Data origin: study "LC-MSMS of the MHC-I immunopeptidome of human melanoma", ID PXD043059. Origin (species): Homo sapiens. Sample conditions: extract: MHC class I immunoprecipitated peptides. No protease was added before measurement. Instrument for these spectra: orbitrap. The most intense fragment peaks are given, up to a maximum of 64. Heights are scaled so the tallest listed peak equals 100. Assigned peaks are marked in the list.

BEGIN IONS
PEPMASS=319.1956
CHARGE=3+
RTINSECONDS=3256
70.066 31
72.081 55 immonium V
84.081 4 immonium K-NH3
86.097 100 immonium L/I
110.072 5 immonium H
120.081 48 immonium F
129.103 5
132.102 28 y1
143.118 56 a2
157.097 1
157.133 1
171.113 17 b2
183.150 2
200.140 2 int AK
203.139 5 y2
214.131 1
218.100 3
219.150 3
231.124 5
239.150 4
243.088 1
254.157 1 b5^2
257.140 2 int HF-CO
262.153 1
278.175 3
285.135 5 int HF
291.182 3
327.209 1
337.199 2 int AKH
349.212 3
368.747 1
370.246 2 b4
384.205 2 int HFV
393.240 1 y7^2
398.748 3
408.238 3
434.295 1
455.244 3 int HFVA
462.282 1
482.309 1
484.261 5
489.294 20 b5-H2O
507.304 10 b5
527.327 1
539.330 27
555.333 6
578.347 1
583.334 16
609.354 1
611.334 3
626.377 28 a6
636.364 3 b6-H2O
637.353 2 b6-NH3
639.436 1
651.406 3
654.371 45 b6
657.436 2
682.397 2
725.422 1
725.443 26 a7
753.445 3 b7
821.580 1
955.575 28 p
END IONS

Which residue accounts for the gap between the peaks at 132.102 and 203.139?
It works out to 71.037, which fits alanine (A) (residue mass 71.037).

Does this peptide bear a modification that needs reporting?
No modification to report.

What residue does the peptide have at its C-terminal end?
Leucine or isoleucine, written L/I.

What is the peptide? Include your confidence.
AVAKHFVAL
Chance of being right: 99%

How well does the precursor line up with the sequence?
From the calculated m/z, 319.1956, an error of -0.1 ppm follows.

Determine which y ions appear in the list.
y1, y2 and y7.

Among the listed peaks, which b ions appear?
b2, b4, b5, b6 and b7.

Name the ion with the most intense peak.
That peak, m/z 86.097, is immonium L/I: the immonium ion of leucine or isoleucine.